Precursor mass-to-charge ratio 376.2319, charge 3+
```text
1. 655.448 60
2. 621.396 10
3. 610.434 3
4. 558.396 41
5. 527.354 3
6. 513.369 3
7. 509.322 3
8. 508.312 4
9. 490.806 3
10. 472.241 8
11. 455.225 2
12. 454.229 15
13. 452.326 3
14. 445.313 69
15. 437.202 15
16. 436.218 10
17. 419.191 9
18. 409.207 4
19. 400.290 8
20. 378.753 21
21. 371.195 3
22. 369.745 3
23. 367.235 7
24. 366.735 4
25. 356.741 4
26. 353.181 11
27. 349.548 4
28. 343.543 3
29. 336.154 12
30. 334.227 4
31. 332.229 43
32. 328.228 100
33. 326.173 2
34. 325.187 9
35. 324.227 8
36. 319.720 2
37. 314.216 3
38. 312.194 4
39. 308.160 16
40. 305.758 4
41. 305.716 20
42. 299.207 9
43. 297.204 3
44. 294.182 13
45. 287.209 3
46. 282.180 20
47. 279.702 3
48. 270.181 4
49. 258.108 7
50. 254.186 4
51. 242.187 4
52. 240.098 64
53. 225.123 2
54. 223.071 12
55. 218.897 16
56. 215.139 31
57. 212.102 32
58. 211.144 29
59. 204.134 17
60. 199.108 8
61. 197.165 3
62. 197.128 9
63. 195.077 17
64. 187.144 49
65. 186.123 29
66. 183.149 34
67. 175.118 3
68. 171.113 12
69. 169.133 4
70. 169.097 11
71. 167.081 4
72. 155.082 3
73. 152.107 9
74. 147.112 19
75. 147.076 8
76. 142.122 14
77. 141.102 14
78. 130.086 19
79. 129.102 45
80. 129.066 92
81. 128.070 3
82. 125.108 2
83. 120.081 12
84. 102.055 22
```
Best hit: EQLTPLIK[Carbamidomethyl]K
Estimated confidence: more likely than not, 75%
Peak assignments: 328.228 is y5^2, 445.313 is y3, 240.098 is b2-18, 655.448 is y5, 187.144 is internal-LT-28, 129.102 is y1-18, 332.229 is y2, 558.396 is y4, 183.149 is internal-PL-28, 215.139 is internal-LT, 211.144 is internal-PL, 102.055 is a1, 378.753 is y6^2, 130.086 is y1-17, 147.112 is y1, 454.229 is b4-18, 294.182 is internal-LTP-18, 171.113 is internal-TP-28, 353.181 is b3-18, 299.207 is internal-IK[Carbamidomethyl], 197.128 is internal-LT-18, 199.108 is internal-TP, 472.241 is b4, 324.227 is internal-PLI, 258.108 is b2, 312.194 is internal-LTP, 369.745 is y6-18^2, 490.806 is y8-17^2, 371.195 is b3, 314.216 is y2-18, 279.702 is y4^2

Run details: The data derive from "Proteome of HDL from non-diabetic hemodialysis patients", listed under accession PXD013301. The sample was prepared from Homo sapiens. Sample conditions: material: HDL from plasma; clinical group: healthy control (potential kidney donor). enzyme=trypsin. What were the spectra measured on? Q Exactive.